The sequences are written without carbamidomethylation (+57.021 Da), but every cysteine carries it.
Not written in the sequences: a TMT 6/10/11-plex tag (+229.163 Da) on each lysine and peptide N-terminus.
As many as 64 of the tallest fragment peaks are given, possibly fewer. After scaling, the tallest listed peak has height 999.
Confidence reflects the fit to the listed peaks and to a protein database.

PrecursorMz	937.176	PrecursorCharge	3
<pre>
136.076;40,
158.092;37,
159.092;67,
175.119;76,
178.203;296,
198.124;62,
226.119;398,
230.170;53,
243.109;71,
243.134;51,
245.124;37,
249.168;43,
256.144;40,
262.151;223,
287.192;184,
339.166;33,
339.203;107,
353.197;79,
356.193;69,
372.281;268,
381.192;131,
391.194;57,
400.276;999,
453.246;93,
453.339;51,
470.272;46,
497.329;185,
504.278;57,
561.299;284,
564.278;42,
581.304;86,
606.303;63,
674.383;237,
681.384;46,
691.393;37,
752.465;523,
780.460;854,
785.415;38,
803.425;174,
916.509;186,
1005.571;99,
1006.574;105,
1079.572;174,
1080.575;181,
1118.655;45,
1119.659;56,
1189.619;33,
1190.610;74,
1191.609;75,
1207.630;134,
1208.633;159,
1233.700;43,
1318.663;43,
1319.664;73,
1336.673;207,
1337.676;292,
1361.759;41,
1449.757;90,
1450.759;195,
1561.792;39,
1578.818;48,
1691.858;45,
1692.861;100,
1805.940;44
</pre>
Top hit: GLPPWPQLNQLEQYLEIGLESR, confident, 99%
Calculated monoisotopic mass: 2808.5013 Da
Intensity explained: 85%
Bond coverage: 18 of 21
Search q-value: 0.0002
Protein match: Carboxylesterase 3B (Ces3b, Q8VCU1)
Species: Mus musculus
Observed mass: 2808.506 Da
Fragment ions:
<pre>
136.076;40 <immonium Y>,
158.092;37 <y1-NH3>,
159.092;67 <immonium W>,
175.119;76 <y1>,
178.203;296 <n/a>,
198.124;62 <int(PQ-CO)>,
226.119;398 <int(PQ)>,
230.170;53 <whole tag>,
243.109;71 <int(NQ)>,
243.134;51 <int(LE)>,
245.124;37 <y2-NH3>,
249.168;43 <n/a>,
256.144;40 <n/a>,
262.151;223 <y2>,
287.192;184 <b1>,
339.166;33 <n/a>,
339.203;107 <int(PQL)>,
353.197;79 <n/a>,
356.193;69 <int(QLN)>,
372.281;268 <a2>,
381.192;131 <int(PPW)>,
391.194;57 <y3>,
400.276;999 <b2>,
453.246;93 <int(PQLN)>,
453.339;51 <n/a>,
470.272;46 <n/a>,
497.329;185 <b3>,
504.278;57 <y4>,
561.299;284 <y5>,
564.278;42 <n/a>,
581.304;86 <int(PQLNQ)>,
606.303;63 <int(PPWPQ)>,
674.383;237 <y6>,
681.384;46 <n/a>,
691.393;37 <n/a>,
752.465;523 <a5>,
780.460;854 <b5>,
785.415;38 <y7-H2O>,
803.425;174 <y7>,
916.509;186 <y8>,
1005.571;99 <b7>,
1006.574;105 <b7 13C>,
1079.572;174 <y9>,
1080.575;181 <y9 13C>,
1118.655;45 <b8>,
1119.659;56 <b8 13C>,
1189.619;33 <y10-H2O>,
1190.610;74 <y10-NH3>,
1191.609;75 <y10-NH3 13C>,
1207.630;134 <y10>,
1208.633;159 <y10 13C>,
1233.700;43 <n/a>,
1318.663;43 <y11-H2O>,
1319.664;73 <n/a>,
1336.673;207 <y11>,
1337.676;292 <y11 13C>,
1361.759;41 <n/a>,
1449.757;90 <y12>,
1450.759;195 <n/a>,
1561.792;39 <n/a>,
1578.818;48 <n/a>,
1691.858;45 <y14>,
1692.861;100 <n/a>,
1805.940;44 <n/a>
</pre>

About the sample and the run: Species of origin: Mus musculus. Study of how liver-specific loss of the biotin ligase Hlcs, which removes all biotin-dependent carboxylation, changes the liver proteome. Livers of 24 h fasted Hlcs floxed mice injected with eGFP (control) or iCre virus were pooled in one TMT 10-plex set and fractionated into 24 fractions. Liver lysed in 8 M urea/TEAB, digested with LysC and trypsin, TMT 10-plex labelled, basic pH reverse-phase fractionation into 24 fractions, each run 2 h on Easy nLC 1200 with Orbitrap Fusion Lumos, HCD MS2. Sample details: run type: fraction series; material: liver; genotype: Hlcs floxed; time: 24 h fasted; tmt mix: eGFP-injected control and iCre-injected Hlcs liver knockout; fraction: 11. The protease used was trypsin. The fragmentation method was HCD, and the measurements were made on Orbitrap Fusion Lumos.